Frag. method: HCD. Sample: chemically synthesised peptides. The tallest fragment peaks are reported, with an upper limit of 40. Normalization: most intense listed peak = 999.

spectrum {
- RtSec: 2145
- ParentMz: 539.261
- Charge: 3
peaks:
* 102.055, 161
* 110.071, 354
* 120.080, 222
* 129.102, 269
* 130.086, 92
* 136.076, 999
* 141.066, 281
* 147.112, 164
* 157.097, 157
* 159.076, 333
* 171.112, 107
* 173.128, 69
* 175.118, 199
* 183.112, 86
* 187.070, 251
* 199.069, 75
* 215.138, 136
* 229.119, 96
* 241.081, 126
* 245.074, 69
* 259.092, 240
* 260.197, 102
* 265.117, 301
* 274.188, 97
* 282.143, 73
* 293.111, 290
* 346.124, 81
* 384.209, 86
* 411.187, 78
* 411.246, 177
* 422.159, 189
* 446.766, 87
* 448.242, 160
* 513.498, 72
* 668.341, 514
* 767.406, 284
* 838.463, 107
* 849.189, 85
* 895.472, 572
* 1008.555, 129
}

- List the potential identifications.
  GEYEELGAVEQHVR
Probability correct: 99%

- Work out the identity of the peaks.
  imm. E at 102.055, imm. H at 110.071, imm. Y at 136.076, a2 at 159.076, int. LG at 171.112, y1 at 175.118, b2 at 187.070, int. VE at 229.119, int. EE-H2O at 241.081, int. EE at 259.092, int. EY-CO at 265.117, y2 at 274.188, int. EY at 293.111, y6^2 at 384.209, y3 at 411.246, y8^2 at 448.242, y5 at 668.341, y6 at 767.406, y7 at 838.463, y8 at 895.472, y9 at 1008.555

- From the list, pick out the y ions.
  y1, y2, y3, y5, y6, y7, y8 and y9.

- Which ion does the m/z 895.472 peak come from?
  The m/z 895.472 peak is y8, meaning the last 8 residues (GAVEQHVR), charge 1+.

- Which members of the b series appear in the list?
  b2.